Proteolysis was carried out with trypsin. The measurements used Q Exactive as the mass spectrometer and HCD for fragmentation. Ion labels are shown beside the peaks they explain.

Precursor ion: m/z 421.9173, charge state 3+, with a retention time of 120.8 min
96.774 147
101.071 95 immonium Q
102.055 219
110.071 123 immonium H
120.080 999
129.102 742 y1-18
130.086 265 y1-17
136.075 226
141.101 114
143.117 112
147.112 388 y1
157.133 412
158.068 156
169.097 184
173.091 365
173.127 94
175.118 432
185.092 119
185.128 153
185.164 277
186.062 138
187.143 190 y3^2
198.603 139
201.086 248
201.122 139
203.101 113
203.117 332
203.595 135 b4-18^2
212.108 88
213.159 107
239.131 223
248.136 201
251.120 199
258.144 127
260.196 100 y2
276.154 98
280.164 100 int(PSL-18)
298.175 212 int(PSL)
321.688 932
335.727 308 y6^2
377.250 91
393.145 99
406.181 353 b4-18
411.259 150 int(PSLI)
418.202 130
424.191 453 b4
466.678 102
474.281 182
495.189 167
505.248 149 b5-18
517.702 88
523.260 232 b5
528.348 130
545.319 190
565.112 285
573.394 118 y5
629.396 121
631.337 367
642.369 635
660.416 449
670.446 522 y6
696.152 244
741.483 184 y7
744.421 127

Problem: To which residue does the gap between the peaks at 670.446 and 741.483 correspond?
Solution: Observed 71.037, residue mass 71.037, matched to alanine (A).

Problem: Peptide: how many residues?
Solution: The peptide has 12 residues.

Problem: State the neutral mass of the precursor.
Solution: That works out to 1262.730 Da: (m/z − 1.00728) × 3.

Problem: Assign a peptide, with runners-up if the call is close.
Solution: {"HGQTVAPSLILK": "secure"}

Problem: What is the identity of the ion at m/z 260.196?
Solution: m/z 260.196, ion y2, the last 2 residues (LK), charge 1+.

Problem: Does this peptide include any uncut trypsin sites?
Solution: The peptide contains none.

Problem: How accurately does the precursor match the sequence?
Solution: The theoretical m/z is 421.9188, which gives an error of -3.6 ppm.